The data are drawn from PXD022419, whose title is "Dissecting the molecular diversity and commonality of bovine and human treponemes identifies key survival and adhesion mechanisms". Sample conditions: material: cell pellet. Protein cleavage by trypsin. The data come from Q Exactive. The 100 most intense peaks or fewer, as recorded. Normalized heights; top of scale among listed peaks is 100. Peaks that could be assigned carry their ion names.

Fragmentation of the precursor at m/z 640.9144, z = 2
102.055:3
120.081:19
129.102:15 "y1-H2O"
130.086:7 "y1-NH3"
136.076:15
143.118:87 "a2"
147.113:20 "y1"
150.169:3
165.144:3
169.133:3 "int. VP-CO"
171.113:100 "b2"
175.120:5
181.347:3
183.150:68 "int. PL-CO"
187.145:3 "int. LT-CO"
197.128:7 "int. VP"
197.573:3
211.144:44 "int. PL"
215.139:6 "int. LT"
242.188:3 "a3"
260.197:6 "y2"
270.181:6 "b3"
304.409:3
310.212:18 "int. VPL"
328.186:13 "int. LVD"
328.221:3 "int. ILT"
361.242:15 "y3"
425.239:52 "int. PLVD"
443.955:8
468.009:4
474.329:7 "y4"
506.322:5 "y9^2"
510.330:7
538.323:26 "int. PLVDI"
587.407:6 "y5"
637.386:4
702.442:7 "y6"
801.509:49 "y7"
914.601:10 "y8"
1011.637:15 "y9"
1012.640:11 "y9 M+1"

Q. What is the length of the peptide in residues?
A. Residue count: 12.

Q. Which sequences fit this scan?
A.
  AVVPLVDILTLK - high

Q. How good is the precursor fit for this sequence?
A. A theoretical m/z of 640.9130 puts the error at +2.1 ppm.

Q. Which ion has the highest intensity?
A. The ion b2 gives the peak at m/z 171.113; it corresponds to the first 2 residues (AV), charge 1+.

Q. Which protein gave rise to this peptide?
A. Lipoprotein (FUT82_06000, A0A0B7GR82, Treponema phagedenis), residues 214 to 225.

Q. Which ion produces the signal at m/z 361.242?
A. m/z 361.242: y3, the last 3 residues (TLK), charge 1+.